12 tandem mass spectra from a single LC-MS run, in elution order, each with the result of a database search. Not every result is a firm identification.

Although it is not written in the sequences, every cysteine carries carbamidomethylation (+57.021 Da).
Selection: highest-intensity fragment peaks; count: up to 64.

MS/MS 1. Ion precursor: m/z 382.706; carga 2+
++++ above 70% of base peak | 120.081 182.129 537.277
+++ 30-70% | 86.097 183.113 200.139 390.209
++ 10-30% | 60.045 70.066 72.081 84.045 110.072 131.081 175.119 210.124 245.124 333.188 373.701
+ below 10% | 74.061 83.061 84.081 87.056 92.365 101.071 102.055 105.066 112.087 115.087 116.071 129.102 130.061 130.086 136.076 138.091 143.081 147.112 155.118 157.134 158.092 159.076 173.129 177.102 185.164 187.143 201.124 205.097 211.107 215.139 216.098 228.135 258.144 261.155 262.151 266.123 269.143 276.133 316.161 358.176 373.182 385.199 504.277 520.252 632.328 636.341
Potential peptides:
* QVFGASR, 99%
Mods: none; Order not shown by the fragments: none
Ion assignments: immonium S at 60.045 | immonium V at 72.081 | immonium Q-NH3 at 84.045 | a1 at 101.071 | immonium R-NH3 at 112.087 | immonium F at 120.081 | AS-CO internal at 131.081 | y1-NH3 at 158.092 | AS internal at 159.076 | y1 at 175.119 | FG-CO internal at 177.102 | a2 at 200.139 | FG internal at 205.097 | b2-H2O at 210.124 | b2-NH3 at 211.107 | GAS internal at 216.098 | b2 at 228.135 | y2-NH3 at 245.124 | y2 at 262.151 | y5 2+ at 269.143 | FGA internal at 276.133 | y3-NH3 at 316.161 | y3 at 333.188 | b3-NH3 at 358.176 | y4-NH3 at 373.182 | prec-H2O 2+ at 373.701 | y4 at 390.209 | y5-NH3 at 520.252 | y5 at 537.277 | y6 at 636.341

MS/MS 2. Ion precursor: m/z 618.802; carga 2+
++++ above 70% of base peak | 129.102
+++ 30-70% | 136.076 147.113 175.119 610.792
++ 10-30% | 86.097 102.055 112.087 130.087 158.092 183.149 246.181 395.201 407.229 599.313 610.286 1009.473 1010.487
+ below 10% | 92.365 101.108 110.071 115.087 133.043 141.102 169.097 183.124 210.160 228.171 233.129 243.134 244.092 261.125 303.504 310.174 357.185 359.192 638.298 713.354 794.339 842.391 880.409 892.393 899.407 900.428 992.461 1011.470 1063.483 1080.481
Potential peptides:
* RAELENEGYR, 99%
Mods: none; Order not shown by the fragments: L4-E5
Ion assignments: immonium L/I at 86.097 | immonium E at 102.055 | immonium R-NH3 at 112.087 | immonium Y at 136.076 | y1-NH3 at 158.092 | y1 at 175.119 | b3 at 357.185 | y3 at 395.201 | b5 at 599.313 | prec-NH3 2+ at 610.286 | prec-NH3 2+ isotope at 610.792 | y5 at 638.298 | b6 at 713.354 | b7 at 842.391 | y7 at 880.409 | b8 at 899.407 | y8 at 1009.473 | y9-NH3 at 1063.483 | y9 at 1080.481

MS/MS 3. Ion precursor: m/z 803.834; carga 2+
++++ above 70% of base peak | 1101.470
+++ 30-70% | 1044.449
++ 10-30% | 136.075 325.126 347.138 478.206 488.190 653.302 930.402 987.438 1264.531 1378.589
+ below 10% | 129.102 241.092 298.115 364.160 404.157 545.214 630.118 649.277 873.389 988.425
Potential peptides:
* GGGGGGYGGGGGYGGGGYSR, 90%
Mods: none; Order not shown by the fragments: G12-Y13, G14-R20
Ion assignments: immonium Y at 136.075 | b6-H2O at 325.126 | b7-H2O at 488.190 | b8-H2O at 545.214 | y7 at 653.302 | y9 at 873.389 | y10 at 930.402 | y11 at 987.438 | y12 at 1044.449 | y13 at 1101.470 | y14 at 1264.531 | y16 at 1378.589

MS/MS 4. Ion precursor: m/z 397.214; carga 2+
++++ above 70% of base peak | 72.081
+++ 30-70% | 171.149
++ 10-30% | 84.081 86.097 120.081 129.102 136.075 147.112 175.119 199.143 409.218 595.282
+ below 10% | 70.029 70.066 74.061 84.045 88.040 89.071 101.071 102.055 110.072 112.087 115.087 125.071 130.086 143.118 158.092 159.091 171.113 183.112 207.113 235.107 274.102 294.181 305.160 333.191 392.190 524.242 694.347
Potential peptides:
* VVADSFR, 99%
Mods: none; Order not shown by the fragments: S5-F6
Ion assignments: immonium V at 72.081 | immonium D at 88.040 | immonium R-NH3 at 112.087 | immonium F at 120.081 | VA-CO internal at 143.118 | y1-NH3 at 158.092 | VA internal at 171.113 | a2 at 171.149 | y1 at 175.119 | b2 at 199.143 | SF-CO internal at 207.113 | SF internal at 235.107 | ADS internal at 274.102 | y2-NH3 at 305.160 | y3-NH3 at 392.190 | y3 at 409.218 | y4 at 524.242 | y5 at 595.282 | y6 at 694.347

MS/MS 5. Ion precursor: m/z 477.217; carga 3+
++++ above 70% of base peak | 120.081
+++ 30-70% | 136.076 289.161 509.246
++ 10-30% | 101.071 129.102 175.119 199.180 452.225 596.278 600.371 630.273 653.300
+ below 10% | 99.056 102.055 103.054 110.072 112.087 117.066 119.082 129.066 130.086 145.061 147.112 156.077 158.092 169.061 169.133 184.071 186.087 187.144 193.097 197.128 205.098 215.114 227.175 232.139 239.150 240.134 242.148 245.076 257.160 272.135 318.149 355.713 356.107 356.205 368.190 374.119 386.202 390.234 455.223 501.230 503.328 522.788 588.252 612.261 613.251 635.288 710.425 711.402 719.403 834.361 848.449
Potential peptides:
* KQEDEFGSGYGGR, 99%
Mods: none; Order not shown by the fragments: K1-Q2
Ion assignments: immonium Q at 101.071 | immonium E at 102.055 | immonium R-NH3 at 112.087 | GS-CO internal at 117.066 | b2-H2O 2+ at 120.081 | immonium Y at 136.076 | GS internal at 145.061 | y1-NH3 at 158.092 | y1 at 175.119 | FG internal at 205.098 | y2-NH3 at 215.114 | y2 at 232.139 | b2-H2O at 239.150 | b2-NH3 at 240.134 | ED internal at 245.076 | b2 at 257.160 | y3-NH3 at 272.135 | y3 at 289.161 | y7-H2O 2+ at 318.149 | EDE-H2O internal at 356.107 | b3-H2O at 368.190 | EDE internal at 374.119 | b3 at 386.202 | y4 at 452.225 | b4 at 501.230 | y5 at 509.246 | y6 at 596.278 | b5-H2O at 612.261 | b5-NH3 at 613.251 | b5 at 630.273 | y7-H2O at 635.288 | y7 at 653.300 | b7 at 834.361

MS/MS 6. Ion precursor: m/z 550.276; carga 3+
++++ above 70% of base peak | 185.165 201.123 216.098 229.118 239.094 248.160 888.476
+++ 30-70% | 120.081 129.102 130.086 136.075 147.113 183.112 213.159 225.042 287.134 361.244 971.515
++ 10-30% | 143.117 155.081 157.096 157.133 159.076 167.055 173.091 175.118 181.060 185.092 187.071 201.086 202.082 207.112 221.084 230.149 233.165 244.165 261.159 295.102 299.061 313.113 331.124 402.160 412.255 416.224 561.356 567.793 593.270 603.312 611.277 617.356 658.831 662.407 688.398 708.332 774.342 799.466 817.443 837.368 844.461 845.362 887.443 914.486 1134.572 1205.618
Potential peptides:
* LDSQAYGDHTSIITK, 99%
Mods: none; Order not shown by the fragments: L1-D2, S3-Q4, S11-I12
Ion assignments: y1-H2O at 129.102 | y1-NH3 at 130.086 | immonium Y at 136.075 | y1 at 147.113 | a2 at 201.123 | b2 at 229.118 | y2-H2O at 230.149 | y2 at 248.160 | SQA internal at 287.134 | DSQ-H2O internal at 313.113 | DSQ internal at 331.124 | y3 at 361.244 | DSQA internal at 402.160 | y5 at 561.356 | y10 2+ at 567.793 | y11 2+ at 603.312 | y12-NH3 2+ at 658.831 | y6 at 662.407 | y7 at 799.466 | y8 at 914.486 | y9 at 971.515 | y10 at 1134.572 | y11 at 1205.618

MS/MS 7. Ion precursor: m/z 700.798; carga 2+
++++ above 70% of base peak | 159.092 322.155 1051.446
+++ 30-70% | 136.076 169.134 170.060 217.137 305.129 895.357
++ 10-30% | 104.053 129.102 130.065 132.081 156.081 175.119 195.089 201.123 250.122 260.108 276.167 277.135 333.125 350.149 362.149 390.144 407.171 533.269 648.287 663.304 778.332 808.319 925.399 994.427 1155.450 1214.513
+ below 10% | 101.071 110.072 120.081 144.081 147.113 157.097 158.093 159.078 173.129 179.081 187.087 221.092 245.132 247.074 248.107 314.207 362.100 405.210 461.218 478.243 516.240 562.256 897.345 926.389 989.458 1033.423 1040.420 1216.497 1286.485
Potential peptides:
* WYGVSCDQETR, 99%
Mods: only the fixed ones; Order not shown by the fragments: none
Ion assignments: immonium Q at 101.071 | GV-CO internal at 129.102 | immonium Y at 136.076 | GV internal at 157.097 | y1-NH3 at 158.093 | immonium W at 159.092 | y1 at 175.119 | YG internal at 221.092 | y2 at 276.167 | a2 at 322.155 | b2 at 350.149 | y3 at 405.210 | b3 at 407.171 | y4-NH3 at 516.240 | y4 at 533.269 | y5 at 648.287 | y6 at 808.319 | y7 at 895.357 | y8 at 994.427 | y9 at 1051.446 | y10 at 1214.513

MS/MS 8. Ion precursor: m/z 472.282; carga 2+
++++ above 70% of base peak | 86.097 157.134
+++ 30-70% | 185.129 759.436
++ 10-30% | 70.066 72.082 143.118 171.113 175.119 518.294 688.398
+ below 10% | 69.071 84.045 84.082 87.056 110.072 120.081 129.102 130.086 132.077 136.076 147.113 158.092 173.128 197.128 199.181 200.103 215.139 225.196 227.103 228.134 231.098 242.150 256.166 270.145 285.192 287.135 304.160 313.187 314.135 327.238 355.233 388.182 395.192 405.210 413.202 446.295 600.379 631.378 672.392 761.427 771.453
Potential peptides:
* AIAGIITER, 99%
Mods: none; Order not shown by the fragments: A1-I2
Ion assignments: immonium E-H2O at 84.045 | immonium L/I at 86.097 | GI-CO internal at 143.118 | a2 at 157.134 | y1-NH3 at 158.092 | GI internal at 171.113 | y1 at 175.119 | b2 at 185.129 | IT-H2O internal at 197.128 | IT internal at 215.139 | TE internal at 231.098 | IAG internal at 242.150 | b3 at 256.166 | a4 at 285.192 | y2-NH3 at 287.135 | y2 at 304.160 | b4 at 313.187 | IAGI internal at 355.233 | y3-NH3 at 388.182 | y3 at 405.210 | y4 at 518.294 | y5 at 631.378 | y6 at 688.398 | y7 at 759.436

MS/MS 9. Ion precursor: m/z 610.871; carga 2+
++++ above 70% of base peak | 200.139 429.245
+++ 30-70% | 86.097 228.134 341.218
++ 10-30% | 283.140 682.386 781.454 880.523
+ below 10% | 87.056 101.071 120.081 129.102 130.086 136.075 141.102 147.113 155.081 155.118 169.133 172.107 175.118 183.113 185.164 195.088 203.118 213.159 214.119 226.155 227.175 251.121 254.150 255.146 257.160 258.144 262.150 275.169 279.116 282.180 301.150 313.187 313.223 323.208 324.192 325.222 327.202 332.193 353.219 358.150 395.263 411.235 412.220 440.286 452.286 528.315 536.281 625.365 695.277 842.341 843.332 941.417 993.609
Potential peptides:
* NILVVGPVPGQK, 99%
Mods: none; Order not shown by the fragments: N1-I2
Ion assignments: immonium L/I at 86.097 | a1 at 87.056 | immonium Q at 101.071 | y1-H2O at 129.102 | y1-NH3 at 130.086 | y1 at 147.113 | GP internal at 155.081 | LV-CO internal at 185.164 | a2 at 200.139 | LV internal at 213.159 | IL internal at 227.175 | b2 at 228.134 | VGP internal at 254.150 | y2-H2O at 257.160 | y2-NH3 at 258.144 | y2 at 275.169 | PGQ internal at 283.140 | y6 2+ at 313.187 | a3 at 313.223 | b3-H2O at 323.208 | b3-NH3 at 324.192 | y3 at 332.193 | b3 at 341.218 | VVGP internal at 353.219 | y4-H2O at 411.235 | y4-NH3 at 412.220 | y4 at 429.245 | b4 at 440.286 | y5 at 528.315 | y6 at 625.365 | y7 at 682.386 | y8 at 781.454 | y9 at 880.523 | y10 at 993.609

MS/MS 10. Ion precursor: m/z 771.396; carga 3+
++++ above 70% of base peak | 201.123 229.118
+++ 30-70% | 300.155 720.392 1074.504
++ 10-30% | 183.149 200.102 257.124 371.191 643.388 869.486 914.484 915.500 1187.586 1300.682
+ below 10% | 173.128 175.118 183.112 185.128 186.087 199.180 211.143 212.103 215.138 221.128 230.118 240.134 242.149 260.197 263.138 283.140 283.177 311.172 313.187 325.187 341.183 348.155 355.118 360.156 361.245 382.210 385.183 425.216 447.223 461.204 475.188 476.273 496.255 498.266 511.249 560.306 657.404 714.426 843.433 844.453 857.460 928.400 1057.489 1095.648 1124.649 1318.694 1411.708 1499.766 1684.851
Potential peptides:
* DLAAGTVGGAAQLICGHPFDTIK, 99%
Mods: only the fixed ones; Order not shown by the fragments: D1-L2, G5-V7, G8-A10, A11-Q12, P18-F19, I22-K23
Ion assignments: LA internal at 185.128 | GGA internal at 186.087 | AQ internal at 200.102 | a2 at 201.123 | TI internal at 215.138 | b2 at 229.118 | b2 isotope at 230.118 | QL internal at 242.149 | GGAA internal at 257.124 | y2 at 260.197 | b3 at 300.155 | AQL internal at 313.187 | CGH internal at 355.118 | PFD internal at 360.156 | y3 at 361.245 | b4 at 371.191 | PFDT internal at 461.204 | y4 at 476.273 | b6-H2O at 511.249 | y6 at 720.392 | y7 at 857.460 | y8 at 914.484 | y9-NH3 at 1057.489 | y9 at 1074.504 | y10 at 1187.586 | y11 at 1300.682 | y12-NH3 at 1411.708 | y13 at 1499.766 | y16 at 1684.851

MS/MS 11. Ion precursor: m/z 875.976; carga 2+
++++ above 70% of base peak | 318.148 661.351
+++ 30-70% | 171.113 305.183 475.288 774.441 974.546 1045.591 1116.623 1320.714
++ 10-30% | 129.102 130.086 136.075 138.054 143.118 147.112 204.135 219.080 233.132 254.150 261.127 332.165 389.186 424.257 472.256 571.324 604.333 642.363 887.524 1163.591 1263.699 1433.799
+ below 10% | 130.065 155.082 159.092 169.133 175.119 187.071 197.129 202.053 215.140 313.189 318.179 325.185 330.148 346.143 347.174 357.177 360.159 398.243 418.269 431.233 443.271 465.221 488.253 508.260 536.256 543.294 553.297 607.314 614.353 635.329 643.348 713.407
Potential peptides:
* VAM(ox)LGFAASLLGEGITGK, 99%
Mods: oxidation on M3; Order not shown by the fragments: V1-A2
Ion assignments: y1-H2O at 129.102 | y1-NH3 at 130.086 | a2 at 143.118 | y1 at 147.112 | b2 at 171.113 | GE internal at 187.071 | IT-H2O internal at 197.129 | y2 at 204.135 | IT internal at 215.140 | AM(ox) internal at 219.080 | M(ox)L-CO internal at 233.132 | b3-CH4SO at 254.150 | M(ox)L internal at 261.127 | y3 at 305.183 | b3 at 318.148 | AM(ox)L internal at 332.165 | GFAA internal at 347.174 | LGEG internal at 357.177 | AM(ox)LG internal at 389.186 | y4 at 418.269 | b5-CH4SO at 424.257 | b4 at 431.233 | M(ox)LGF internal at 465.221 | y5 at 475.288 | b5 at 488.253 | b6-CH4SO at 571.324 | y6 at 604.333 | b6 at 635.329 | b7-CH4SO at 642.363 | y7-H2O at 643.348 | y7 at 661.351 | y8 at 774.441 | y9 at 887.524 | y10 at 974.546 | y11 at 1045.591 | y12 at 1116.623 | y13 at 1263.699 | y14 at 1320.714 | y15 at 1433.799

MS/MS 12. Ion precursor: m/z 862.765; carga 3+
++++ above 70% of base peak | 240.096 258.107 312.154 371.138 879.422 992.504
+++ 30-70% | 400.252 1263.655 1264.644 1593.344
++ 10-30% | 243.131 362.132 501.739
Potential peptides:
* EQMIDTYLDTLATVLGSMEEAKK, 60%
Ion assignments: b2-H2O at 240.096 | b2 at 258.107 | b3-H2O at 371.138 | y8 at 879.422 | y9 at 992.504 | y12 at 1263.655

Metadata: Sample organism: Glycine max. Soybean seeds were inoculated with the rhizobacteria Rhizobium sp. SL42, Hydrogenophaga sp. SL48, or both, with or without Bradyrhizobium japonicum, and grown under optimal or 150 mM NaCl conditions. Leaf proteomes were compared between inoculated and control plants to study growth promotion and salt stress responses. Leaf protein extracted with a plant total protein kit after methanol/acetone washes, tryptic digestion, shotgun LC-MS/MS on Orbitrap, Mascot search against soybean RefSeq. Experimental condition: material: leaf; setting: growth chamber, vermiculite; time: 28 days after planting. The enzyme used for digestion was trypsin. Acquired on Q Exactive HF.